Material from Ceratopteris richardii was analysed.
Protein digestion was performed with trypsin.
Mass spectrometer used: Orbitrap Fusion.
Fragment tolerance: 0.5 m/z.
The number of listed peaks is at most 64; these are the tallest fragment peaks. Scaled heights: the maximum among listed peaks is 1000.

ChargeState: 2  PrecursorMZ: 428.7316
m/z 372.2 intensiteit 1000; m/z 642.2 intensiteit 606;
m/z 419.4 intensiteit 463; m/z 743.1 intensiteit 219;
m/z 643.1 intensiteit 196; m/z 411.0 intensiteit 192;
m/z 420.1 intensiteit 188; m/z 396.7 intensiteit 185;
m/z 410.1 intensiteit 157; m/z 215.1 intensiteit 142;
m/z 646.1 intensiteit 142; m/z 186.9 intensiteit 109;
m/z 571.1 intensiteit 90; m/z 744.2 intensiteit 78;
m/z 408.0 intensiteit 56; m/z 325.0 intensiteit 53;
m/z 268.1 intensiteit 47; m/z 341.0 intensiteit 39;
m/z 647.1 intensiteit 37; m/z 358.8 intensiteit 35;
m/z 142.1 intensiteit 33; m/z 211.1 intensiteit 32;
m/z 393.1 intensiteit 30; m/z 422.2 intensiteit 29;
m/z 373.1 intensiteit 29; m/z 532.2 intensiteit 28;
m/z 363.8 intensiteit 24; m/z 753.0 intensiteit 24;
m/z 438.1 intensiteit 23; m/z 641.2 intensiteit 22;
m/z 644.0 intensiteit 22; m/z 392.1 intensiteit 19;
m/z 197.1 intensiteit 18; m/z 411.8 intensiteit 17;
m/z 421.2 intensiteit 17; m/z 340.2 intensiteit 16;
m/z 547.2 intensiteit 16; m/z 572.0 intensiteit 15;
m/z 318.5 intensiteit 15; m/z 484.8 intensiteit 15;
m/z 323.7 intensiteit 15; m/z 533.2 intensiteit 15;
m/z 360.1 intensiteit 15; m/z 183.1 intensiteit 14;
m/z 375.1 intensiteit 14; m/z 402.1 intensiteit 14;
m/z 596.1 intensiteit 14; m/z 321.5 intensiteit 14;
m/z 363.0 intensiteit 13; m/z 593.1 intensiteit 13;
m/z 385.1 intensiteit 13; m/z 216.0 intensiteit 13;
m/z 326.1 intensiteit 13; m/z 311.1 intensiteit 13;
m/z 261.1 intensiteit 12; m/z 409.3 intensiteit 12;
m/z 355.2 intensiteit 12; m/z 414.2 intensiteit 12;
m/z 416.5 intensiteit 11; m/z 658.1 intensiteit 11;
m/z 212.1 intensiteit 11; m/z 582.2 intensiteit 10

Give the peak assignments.
a2+	186.9
b2+	215.1
b3-H2O+	268.1
y6++	372.2
y3+	408.0
prec-H2O++	419.4
y4+	571.1
y4+ iso1	572.0
y5+	642.2
y5+ iso1	643.1
y6+	743.1
y6+ iso1	744.2

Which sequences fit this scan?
{"ITAYFNK": 0.95}

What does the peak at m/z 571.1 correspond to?
m/z 571.1 represents y4+, namely the last 4 residues (YFNK), charge 1+.

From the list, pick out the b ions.
b2.

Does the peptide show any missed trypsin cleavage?
No missed cleavages.